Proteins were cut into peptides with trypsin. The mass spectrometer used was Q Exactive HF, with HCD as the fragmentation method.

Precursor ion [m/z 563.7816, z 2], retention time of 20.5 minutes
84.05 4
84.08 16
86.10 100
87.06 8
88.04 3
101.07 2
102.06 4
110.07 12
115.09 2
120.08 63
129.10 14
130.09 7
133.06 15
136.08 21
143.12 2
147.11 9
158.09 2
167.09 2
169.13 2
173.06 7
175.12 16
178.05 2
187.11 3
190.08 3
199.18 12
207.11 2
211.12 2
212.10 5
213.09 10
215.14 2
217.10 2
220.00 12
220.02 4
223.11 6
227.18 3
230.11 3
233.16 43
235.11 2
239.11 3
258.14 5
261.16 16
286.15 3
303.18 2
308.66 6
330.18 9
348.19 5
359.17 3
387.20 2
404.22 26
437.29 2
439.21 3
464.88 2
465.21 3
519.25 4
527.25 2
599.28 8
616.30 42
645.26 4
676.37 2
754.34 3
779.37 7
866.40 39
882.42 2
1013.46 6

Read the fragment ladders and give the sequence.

Precursor record: m/z 563.7816 | charge 2+ | neutral mass 1125.549 Da.

For the y series, read from the C-terminus and start from water plus a proton (19.018):
y1 175.12: +156.10 = R
y2 303.18: +128.06 = Q
y3 404.22: +101.04 = T
y4 519.25: +115.03 = D
y5 616.30: +97.05 = P
y6 779.37: +163.07 = Y
y7 866.40: +87.03 = S
y8 1013.46: +147.06 = F
Delta mass, final y ion to intact peptide (MH+): 113.10 = L/I

b series, read from the N-terminus, starting from a proton (1.007):
b2 261.16: +260.15 = a gap (could be F + L/I, in either order)
b3 348.19: +87.03 = S

Match = LFSYPDTQR, mass (calc.) = 1125.545 Da. Telling L from I takes more than these masses.

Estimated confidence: firm, 99%
Matched peaks: 84.05 (imm Q-NH3) | 86.10 (imm L/I) | 88.04 (imm D) | 101.07 (imm Q) | 120.08 (imm F) | 136.08 (imm Y) | 158.09 (y1-NH3) | 175.12 (y1) | 207.11 (int FS-CO) | 212.10 (int TQ-H2O) | 217.10 (int FS-H2O) | 230.11 (int TQ) | 233.16 (a2) | 235.11 (int FS) | 261.16 (b2) | 286.15 (y2-NH3) | 303.18 (y2) | 308.66 (y5(2+)) | 330.18 (b3-H2O) | 348.19 (b3) | 387.20 (y3-NH3) | 404.22 (y3) | 519.25 (y4) | 599.28 (y5-NH3) | 616.30 (y5) | 779.37 (y6) | 866.40 (y7) | 1013.46 (y8)